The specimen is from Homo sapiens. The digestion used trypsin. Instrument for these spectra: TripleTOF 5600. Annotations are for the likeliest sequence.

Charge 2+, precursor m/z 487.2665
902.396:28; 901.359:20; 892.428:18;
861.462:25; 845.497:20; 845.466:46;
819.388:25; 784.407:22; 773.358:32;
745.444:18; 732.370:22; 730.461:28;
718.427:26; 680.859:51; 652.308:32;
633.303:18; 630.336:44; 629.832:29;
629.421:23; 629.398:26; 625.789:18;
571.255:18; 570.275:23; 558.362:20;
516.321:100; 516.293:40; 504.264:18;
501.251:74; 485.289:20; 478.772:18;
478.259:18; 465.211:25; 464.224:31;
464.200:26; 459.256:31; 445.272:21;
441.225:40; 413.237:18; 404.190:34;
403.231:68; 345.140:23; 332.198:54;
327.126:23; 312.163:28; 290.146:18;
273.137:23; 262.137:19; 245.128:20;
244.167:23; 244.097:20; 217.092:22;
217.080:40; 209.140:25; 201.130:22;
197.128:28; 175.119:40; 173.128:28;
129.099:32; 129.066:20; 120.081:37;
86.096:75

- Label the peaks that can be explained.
  y1 = 175.119, y2 = 290.146, y3 = 403.231, y5 = 629.398, y7 = 845.466, b2 = 129.066, b4 = 345.140, b4-H2O = 327.126, precursor-H2O++ = 478.259, immonium L/I = 86.096

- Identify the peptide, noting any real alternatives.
  GADTILLDR [fairly high]

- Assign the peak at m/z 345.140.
  The annotation at m/z 345.140 is b4, which stands for the first 4 residues (GADT), charge 1+.

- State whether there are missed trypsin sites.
  None were missed.

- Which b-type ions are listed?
  b2 and b4.

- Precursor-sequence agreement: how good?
  The theoretical m/z is 487.2693, which gives an error of -5.7 ppm.